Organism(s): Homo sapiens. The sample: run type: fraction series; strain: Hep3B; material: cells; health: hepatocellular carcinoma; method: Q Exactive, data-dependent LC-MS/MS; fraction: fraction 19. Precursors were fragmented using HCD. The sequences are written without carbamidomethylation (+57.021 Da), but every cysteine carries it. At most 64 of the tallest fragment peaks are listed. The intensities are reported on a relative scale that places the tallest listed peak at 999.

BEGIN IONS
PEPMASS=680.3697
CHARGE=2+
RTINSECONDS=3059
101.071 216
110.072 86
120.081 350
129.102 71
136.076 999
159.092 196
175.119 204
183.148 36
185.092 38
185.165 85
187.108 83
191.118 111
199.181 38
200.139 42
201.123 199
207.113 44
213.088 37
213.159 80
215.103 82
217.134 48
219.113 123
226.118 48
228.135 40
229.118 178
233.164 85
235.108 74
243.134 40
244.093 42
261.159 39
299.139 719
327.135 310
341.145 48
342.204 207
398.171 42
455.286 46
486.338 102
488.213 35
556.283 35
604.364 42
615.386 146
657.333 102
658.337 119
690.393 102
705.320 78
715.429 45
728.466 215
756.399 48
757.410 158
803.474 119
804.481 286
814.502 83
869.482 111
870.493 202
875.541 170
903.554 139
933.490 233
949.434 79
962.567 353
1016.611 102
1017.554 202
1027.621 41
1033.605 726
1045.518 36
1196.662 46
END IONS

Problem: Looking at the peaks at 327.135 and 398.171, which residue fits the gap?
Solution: Taking the difference yields 71.036, in agreement with alanine (A), residue mass 71.037.

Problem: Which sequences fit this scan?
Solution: YYASFLEVLVR
Assignment confidence: 99%

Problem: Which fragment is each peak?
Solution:
* 120.081 = F immonium
* 136.076 = Y immonium
* 175.119 = y1
* 185.165 = internal VL-28
* 201.123 = internal EV-28
* 207.113 = internal YA-28
* 213.159 = internal VL
* 229.118 = internal EV
* 233.164 = internal FL-28
* 235.108 = internal YA
* 243.134 = internal LE
* 261.159 = internal FL
* 299.139 = a2
* 327.135 = b2
* 342.204 = internal LEV
* 398.171 = b3
* 455.286 = internal LEVL
* 486.338 = y4
* 615.386 = y5
* 728.466 = y6
* 875.541 = y7
* 962.567 = y8
* 1033.605 = y9
* 1196.662 = y10

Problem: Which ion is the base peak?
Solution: What appears at m/z 136.076 is Y immonium, namely the immonium ion of tyrosine.

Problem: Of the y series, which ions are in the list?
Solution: y1, y4, y5, y6, y7, y8, y9 and y10.